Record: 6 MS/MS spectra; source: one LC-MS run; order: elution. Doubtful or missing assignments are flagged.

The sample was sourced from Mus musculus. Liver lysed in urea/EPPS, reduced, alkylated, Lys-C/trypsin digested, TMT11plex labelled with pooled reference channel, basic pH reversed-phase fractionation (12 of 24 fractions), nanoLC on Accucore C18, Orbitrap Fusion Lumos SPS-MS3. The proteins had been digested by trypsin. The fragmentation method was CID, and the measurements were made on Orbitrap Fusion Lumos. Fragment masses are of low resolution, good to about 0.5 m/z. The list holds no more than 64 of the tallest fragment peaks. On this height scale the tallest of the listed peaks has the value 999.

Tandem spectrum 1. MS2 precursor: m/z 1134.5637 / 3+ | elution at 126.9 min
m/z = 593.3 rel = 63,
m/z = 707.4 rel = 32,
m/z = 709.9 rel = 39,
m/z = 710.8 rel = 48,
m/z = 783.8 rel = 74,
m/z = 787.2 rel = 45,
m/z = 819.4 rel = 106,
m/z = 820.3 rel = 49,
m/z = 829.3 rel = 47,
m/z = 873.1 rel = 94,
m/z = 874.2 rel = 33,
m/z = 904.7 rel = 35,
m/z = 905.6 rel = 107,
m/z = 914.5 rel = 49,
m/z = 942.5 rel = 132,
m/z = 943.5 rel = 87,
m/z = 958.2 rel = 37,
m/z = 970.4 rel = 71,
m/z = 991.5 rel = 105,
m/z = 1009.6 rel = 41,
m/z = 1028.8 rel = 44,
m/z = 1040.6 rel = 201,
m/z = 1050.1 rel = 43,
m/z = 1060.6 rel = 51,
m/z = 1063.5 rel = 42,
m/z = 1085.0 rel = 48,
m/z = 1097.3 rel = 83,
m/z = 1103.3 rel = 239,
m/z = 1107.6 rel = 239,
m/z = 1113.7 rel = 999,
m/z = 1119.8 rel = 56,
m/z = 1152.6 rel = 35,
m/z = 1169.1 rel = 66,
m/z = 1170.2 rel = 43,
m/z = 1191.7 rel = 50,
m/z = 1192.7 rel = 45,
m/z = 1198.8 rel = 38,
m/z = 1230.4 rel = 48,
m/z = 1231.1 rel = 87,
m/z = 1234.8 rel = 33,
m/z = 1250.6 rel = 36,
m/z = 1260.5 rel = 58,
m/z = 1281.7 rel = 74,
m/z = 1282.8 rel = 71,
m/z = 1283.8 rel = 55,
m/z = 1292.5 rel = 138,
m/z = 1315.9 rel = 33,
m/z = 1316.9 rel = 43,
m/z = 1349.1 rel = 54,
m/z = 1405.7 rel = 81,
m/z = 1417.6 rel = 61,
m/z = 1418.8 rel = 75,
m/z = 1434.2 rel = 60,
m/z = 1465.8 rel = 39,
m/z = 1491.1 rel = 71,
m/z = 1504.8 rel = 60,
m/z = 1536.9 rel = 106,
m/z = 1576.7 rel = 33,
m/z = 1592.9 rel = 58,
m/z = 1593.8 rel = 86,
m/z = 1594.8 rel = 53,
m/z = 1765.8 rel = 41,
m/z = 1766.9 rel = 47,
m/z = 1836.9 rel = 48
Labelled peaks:
- 593.3: y5
- 709.9: b11²⁺
- 819.4: y7 or b13²⁺
- 829.3: b6
- 942.5: b7
- 943.5: b7 13C
- 1063.5: y9
- 1152.6: b9
- 1231.1: y21²⁺
- 1234.8: b20²⁺
- 1281.7: b10
- 1282.8: b10 13C
- 1292.5: b21²⁺
- 1405.7: b23²⁺
- 1418.8: b11
- 1465.8: y12
- 1576.7: y13-NH3
- 1593.8: y13
- 1594.8: y13 13C
- 1765.8: y15
- 1766.9: y15 13C
- 1836.9: y16
Leading candidate: [TMT6plex]-TPSQEGLPLEHM[Oxidation]AGDQC[Carbamidomethyl]IQ[Deamidated]EDLLGLTFR - 60%; or [TMT6plex]-TPSQEGLPLEHM[Oxidation]AGDQC[Carbamidomethyl]IQEDLLGLTFR at M+1 - 20%; or [TMT6plex]-TPSQEGLPLEHM[Oxidation]AGDQ[Deamidated]C[Carbamidomethyl]IQEDLLGLTFR - 10%

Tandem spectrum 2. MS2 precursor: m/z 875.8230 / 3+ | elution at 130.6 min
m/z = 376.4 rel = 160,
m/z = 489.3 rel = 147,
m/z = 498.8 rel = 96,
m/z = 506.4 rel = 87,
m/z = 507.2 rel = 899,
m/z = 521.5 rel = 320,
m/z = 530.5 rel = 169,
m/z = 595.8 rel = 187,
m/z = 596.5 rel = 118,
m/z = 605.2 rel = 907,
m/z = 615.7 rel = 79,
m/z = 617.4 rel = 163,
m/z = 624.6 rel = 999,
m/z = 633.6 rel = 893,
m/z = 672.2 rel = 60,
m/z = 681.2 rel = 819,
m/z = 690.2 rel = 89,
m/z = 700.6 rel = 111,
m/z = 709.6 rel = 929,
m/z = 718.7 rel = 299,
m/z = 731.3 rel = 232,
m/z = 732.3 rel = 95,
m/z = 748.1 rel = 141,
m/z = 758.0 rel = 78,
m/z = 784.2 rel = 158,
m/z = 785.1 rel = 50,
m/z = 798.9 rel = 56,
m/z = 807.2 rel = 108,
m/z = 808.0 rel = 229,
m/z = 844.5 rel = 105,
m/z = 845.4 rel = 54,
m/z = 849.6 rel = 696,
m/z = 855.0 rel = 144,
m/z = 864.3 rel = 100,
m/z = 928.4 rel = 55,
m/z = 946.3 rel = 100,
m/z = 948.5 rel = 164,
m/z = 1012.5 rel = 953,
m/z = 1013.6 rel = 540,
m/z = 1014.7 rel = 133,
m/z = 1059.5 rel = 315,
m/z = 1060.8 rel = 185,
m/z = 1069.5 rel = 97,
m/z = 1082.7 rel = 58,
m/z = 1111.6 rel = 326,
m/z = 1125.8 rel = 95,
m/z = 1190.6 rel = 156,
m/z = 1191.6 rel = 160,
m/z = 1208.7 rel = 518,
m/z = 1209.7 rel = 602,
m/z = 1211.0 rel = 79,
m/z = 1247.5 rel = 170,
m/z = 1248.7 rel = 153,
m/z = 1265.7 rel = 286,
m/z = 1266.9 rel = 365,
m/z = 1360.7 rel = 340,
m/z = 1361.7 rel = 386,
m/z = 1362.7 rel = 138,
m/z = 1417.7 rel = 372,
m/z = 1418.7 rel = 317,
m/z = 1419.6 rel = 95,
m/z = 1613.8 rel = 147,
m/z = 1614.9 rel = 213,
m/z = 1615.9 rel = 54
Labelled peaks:
- 376.4: y1
- 489.3: y2
- 595.8: b9²⁺ or y10-H2O²⁺
- 617.4: y4
- 633.6: y11²⁺
- 681.2: b11²⁺
- 690.2: y12²⁺
- 709.6: b12²⁺
- 718.7: y13²⁺
- 731.3: y5 or b5-NH3
- 758.0: b13²⁺
- 784.2: y14²⁺
- 807.2: b14²⁺
- 844.5: y6
- 845.4: b6
- 928.4: b7-H2O
- 946.3: b7
- 948.5: b17²⁺
- 1012.5: y8
- 1013.6: y8 13C
- 1059.5: b8
- 1069.5: b20²⁺
- 1111.6: y9
- 1125.8: b21²⁺
- 1190.6: b9
- 1191.6: y10-NH3
- 1208.7: y10
- 1247.5: b10
- 1265.7: y11
- 1360.7: b11
- 1417.7: b12
- 1418.7: b12 13C
- 1613.8: b14
Leading candidate: [TMT6plex]-VSGC[Carbamidomethyl]DPTIMGIGPVPAINGALK[TMT6plex] - 99%

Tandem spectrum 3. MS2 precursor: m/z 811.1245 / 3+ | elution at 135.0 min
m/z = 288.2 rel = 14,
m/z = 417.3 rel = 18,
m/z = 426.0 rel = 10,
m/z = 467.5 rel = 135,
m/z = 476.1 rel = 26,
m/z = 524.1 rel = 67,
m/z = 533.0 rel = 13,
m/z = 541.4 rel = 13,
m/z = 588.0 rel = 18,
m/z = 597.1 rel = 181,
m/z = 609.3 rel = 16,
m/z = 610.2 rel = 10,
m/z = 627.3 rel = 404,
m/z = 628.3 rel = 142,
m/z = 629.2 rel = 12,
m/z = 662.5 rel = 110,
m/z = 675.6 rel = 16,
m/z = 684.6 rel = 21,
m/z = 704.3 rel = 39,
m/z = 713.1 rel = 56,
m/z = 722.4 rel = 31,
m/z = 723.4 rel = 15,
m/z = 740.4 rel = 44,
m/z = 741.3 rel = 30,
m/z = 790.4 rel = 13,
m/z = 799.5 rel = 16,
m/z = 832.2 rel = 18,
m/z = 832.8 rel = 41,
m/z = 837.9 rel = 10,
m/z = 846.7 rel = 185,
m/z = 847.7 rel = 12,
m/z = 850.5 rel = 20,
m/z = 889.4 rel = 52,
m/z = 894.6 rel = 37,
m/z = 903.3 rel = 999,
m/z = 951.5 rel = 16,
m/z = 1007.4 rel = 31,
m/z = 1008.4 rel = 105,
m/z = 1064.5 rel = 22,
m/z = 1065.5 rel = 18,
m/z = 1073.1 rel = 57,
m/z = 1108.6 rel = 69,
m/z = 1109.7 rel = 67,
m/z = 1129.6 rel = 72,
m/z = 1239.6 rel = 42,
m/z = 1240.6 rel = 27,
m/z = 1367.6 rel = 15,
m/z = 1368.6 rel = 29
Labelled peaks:
- 467.5: b6-H2O²⁺
- 476.1: b6²⁺
- 597.1: b8²⁺
- 627.3: y5
- 628.3: y5 13C
- 662.5: b9²⁺
- 684.6: y12²⁺
- 713.1: b10²⁺
- 740.4: y6
- 846.7: b13²⁺ or y15-H2O²⁺
- 850.5: b5
- 903.3: b14²⁺
- 951.5: b6
- 1008.4: b16²⁺
- 1064.5: b7
- 1065.5: b7 13C
- 1108.6: y10
- 1129.6: b18²⁺
- 1239.6: y11
- 1240.6: y11 13C
- 1367.6: y12
Leading candidate: [TMT6plex]-HEIIQTLQMTD[Dehydrated]GLIPLEIR - 75%; or [TMT6plex]-HEIIQTLQMT[Dehydrated]DGLIPLEIR - 10%

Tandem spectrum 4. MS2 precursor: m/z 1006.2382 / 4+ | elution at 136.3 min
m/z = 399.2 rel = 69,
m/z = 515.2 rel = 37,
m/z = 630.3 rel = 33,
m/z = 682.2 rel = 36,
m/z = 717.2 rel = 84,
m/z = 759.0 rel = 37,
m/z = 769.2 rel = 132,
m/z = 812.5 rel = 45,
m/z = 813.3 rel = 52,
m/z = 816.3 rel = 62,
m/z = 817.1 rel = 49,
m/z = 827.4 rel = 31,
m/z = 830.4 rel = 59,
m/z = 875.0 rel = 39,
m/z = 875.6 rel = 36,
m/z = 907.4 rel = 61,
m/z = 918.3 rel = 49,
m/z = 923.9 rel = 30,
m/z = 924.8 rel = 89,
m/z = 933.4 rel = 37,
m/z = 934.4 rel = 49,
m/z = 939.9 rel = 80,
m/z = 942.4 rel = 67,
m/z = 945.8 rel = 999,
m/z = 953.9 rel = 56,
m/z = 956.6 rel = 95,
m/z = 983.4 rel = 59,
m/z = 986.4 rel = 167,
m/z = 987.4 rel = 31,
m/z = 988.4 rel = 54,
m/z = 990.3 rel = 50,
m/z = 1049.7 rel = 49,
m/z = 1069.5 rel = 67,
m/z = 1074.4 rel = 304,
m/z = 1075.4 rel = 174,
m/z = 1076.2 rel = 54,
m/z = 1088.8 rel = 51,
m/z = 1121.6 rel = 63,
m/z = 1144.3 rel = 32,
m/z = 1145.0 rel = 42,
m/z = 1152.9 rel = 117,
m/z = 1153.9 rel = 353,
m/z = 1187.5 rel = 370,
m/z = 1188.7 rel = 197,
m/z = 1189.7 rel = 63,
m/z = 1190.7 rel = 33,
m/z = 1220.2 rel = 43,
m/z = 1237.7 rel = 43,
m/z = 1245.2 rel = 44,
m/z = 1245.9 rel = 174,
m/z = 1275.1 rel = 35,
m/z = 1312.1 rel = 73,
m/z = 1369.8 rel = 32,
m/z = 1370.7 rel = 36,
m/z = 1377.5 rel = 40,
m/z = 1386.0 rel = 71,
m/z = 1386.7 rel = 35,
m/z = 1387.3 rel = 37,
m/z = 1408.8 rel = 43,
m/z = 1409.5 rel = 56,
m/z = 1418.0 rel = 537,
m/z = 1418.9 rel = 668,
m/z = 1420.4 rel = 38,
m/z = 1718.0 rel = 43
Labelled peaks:
- 515.2: b3
- 630.3: b4
- 717.2: b5
- 769.2: y20³⁺
- 816.3: y7
- 830.4: b6
- 933.4: y16²⁺
- 939.9: y25-NH3³⁺ or y25-H2O³⁺
- 945.8: y25³⁺
- 986.4: y9
- 987.4: y9 13C
- 1074.4: b8
- 1075.4: b8 13C
- 1152.9: y20²⁺
- 1153.9: b30³⁺
- 1187.5: b9
- 1188.7: b9 13C
- 1245.9: y33³⁺
- 1418.0: y25²⁺
Leading candidate: [TMT6plex]-GIDDSLDEIPDGEMPQVDHLVFM[Oxidation]VHGIGPVC[Carbamidomethyl]DLR at M+1 - 45%; or [TMT6plex]-GIDDSLDEIPDGEMPQ[Deamidated]VDHLVFM[Oxidation]VHGIGPVC[Carbamidomethyl]DLR - 35%

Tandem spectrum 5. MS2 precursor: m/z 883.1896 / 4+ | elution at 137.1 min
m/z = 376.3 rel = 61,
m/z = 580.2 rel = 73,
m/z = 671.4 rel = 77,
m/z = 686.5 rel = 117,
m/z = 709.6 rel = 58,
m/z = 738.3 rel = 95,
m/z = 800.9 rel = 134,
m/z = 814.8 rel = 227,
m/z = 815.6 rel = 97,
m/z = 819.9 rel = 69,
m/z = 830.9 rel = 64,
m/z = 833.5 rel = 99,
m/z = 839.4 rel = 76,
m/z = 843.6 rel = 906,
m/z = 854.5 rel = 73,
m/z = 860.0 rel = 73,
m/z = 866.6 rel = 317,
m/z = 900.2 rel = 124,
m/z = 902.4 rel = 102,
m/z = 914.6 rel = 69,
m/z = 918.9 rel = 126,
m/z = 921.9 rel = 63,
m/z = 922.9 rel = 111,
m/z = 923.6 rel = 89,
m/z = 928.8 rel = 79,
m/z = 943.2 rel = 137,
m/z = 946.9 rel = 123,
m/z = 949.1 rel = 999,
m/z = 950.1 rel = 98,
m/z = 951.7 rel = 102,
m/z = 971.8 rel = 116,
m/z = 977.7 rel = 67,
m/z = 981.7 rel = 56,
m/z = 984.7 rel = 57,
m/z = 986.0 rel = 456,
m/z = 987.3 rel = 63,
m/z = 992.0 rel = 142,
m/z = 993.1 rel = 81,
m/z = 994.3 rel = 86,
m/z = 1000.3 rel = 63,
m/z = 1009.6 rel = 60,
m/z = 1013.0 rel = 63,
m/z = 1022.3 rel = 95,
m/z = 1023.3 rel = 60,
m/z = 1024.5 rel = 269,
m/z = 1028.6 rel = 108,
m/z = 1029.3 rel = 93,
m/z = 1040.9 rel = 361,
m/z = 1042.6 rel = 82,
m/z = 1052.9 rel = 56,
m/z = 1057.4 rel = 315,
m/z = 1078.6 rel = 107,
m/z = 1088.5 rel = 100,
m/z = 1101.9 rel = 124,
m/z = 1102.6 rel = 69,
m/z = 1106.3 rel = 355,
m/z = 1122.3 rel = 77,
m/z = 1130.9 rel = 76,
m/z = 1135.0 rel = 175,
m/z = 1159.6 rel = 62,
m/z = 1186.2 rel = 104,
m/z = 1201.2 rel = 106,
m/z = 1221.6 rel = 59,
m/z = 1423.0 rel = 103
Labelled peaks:
- 671.4: b5
- 814.8: y24³⁺ or y15²⁺
- 843.6: y16²⁺
- 866.6: b15²⁺
- 900.2: y17²⁺
- 902.4: b7
- 922.9: b16²⁺
- 951.7: b17²⁺
- 1000.3: b18²⁺
- 1028.6: y20²⁺
- 1057.4: y21²⁺
- 1088.5: b8
- 1159.6: b9
- 1186.2: y23²⁺
- 1221.6: y24²⁺
Leading candidate: [TMT6plex]-GATLVC[Carbamidomethyl]AWAEEGADALGPD[Dehydrated]GQLLHSDAFPPPR - 15%; or [TMT6plex]-GATLVC[Carbamidomethyl]AWAEEGADALGPDGQLLHSD[Dehydrated]AFPPPR - 10%; or [TMT6plex]-GATLVC[Carbamidomethyl]AWAEEGADALGPDGQLLHS[Dehydrated]DAFPPPR - 10%

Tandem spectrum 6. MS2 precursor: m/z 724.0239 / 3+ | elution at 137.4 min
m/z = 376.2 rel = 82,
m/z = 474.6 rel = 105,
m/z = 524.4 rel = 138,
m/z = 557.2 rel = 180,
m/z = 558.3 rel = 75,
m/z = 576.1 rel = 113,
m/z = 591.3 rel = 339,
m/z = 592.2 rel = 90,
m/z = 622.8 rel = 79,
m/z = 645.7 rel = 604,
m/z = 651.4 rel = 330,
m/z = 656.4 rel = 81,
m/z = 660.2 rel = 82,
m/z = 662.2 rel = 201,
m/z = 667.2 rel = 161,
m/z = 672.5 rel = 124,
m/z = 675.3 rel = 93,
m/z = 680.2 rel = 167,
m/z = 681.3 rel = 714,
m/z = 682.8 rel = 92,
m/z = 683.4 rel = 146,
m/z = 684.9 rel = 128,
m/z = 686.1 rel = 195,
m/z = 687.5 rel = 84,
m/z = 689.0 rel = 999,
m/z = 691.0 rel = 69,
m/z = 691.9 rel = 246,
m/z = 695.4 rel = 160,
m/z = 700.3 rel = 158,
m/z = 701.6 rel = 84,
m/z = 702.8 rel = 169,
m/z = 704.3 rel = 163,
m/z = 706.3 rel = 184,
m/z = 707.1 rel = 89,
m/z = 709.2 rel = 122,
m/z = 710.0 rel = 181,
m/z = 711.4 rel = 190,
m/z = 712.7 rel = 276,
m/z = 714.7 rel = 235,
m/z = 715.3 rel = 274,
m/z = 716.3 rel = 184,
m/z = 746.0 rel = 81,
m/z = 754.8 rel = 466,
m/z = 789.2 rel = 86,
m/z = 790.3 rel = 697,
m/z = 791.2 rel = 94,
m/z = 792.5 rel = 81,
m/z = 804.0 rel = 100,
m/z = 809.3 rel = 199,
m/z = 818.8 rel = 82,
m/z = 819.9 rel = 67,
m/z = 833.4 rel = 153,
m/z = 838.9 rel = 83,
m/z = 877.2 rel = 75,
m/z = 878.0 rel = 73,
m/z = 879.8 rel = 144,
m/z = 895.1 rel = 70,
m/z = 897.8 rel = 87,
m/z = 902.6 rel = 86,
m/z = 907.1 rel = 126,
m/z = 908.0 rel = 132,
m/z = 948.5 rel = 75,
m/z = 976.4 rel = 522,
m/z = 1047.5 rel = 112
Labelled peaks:
- 591.3: y5
- 592.2: y5 13C
- 645.7: b9²⁺
- 662.2: y6
- 681.3: b10²⁺
- 754.8: b11²⁺
- 790.3: b12²⁺
- 809.3: y7
- 833.4: b5
- 838.9: b13²⁺
- 948.5: b6
- 976.4: b15²⁺
- 1047.5: b7
Leading candidate: [TMT6plex]-DM[Oxidation]DLIDVNEAFAPQFLS - 90%